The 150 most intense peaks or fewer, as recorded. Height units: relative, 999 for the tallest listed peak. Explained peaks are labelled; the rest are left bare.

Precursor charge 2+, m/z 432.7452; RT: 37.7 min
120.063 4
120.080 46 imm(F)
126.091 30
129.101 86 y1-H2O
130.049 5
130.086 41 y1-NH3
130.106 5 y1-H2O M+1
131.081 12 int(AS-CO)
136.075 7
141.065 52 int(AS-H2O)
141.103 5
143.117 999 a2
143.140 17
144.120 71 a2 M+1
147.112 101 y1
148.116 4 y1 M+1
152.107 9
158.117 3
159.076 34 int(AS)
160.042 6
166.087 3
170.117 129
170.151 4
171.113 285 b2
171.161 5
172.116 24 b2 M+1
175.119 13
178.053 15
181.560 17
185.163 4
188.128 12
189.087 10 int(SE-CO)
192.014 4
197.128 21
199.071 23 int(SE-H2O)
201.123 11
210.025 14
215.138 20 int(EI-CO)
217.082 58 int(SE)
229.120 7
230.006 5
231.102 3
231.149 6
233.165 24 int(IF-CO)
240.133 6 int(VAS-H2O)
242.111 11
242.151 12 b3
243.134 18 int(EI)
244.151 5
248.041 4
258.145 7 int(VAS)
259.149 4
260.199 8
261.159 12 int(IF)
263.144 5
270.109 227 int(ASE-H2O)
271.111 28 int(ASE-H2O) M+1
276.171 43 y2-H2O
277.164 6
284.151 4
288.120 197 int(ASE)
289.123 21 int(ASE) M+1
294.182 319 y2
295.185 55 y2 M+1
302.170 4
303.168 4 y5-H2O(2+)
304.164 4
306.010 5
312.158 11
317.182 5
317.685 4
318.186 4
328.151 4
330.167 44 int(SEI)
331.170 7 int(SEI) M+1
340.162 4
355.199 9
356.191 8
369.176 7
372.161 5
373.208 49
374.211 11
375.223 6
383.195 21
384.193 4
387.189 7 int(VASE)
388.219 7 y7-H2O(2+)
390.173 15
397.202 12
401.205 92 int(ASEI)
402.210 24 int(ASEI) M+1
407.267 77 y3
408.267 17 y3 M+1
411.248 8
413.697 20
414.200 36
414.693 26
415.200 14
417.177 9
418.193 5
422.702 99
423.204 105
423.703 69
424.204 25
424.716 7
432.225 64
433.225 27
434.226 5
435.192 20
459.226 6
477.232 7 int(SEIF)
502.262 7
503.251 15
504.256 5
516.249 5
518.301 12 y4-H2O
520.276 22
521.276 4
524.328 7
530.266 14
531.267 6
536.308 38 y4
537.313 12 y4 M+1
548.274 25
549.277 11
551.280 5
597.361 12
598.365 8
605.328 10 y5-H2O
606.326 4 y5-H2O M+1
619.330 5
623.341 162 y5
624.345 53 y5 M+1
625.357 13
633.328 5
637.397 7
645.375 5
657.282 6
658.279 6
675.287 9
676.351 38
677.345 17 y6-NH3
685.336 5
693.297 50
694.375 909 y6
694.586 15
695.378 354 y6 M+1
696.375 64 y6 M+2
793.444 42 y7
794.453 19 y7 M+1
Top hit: AVASEIFK
P(correct): 99%
Alternatives: none
Calculated monoisotopic mass: 863.4753 Da | Error: +0.7 ppm | Bonds covered: 7 of 7 | Protein match: Unconventional myosin-Ic (MYO1C, O00159) | Protein positions: 875-882 | Measured neutral mass: 863.476 Da | Residues the ladder does not order: none

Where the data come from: Organism(s): Homo sapiens. The digest was prepared with trypsin. Which instrument and fragmentation? Orbitrap Eclipse and HCD.